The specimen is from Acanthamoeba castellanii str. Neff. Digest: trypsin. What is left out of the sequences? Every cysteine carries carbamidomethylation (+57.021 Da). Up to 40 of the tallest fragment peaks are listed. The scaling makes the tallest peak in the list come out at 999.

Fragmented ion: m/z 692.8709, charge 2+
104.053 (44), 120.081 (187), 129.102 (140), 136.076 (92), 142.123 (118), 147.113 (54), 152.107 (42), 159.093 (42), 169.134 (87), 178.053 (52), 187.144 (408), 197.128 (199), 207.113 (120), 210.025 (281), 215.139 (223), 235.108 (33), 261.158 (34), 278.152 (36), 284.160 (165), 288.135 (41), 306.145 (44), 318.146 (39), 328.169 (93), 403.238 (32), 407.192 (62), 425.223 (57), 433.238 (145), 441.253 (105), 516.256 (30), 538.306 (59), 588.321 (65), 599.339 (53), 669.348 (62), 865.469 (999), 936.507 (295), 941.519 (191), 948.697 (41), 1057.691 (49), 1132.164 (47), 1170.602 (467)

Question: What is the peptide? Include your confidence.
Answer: LTSFAPVMLFMK
Confidence in the match: 99%
Runners-up: -

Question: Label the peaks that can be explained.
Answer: 147.113 is y1; 278.152 is y2; 425.223 is y3; 538.306 is y4; 669.348 is y5; 865.469 is y7; 433.238 is y7++; 936.507 is y8; 1170.602 is y10; 215.139 is b2; 129.102 is y1-H2O; 197.128 is b2-H2O; 284.160 is b3-H2O; 187.144 is a2; 207.113 is internal SF-CO; 235.108 is internal SF; 261.158 is internal LF; 288.135 is internal SFA-H2O; 306.145 is internal SFA; 328.169 is internal PVM; 407.192 is internal TSFA; 441.253 is internal PVML; 588.321 is internal PVMLF; 104.053 is immonium M; 120.081 is immonium F

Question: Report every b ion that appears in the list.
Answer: b2.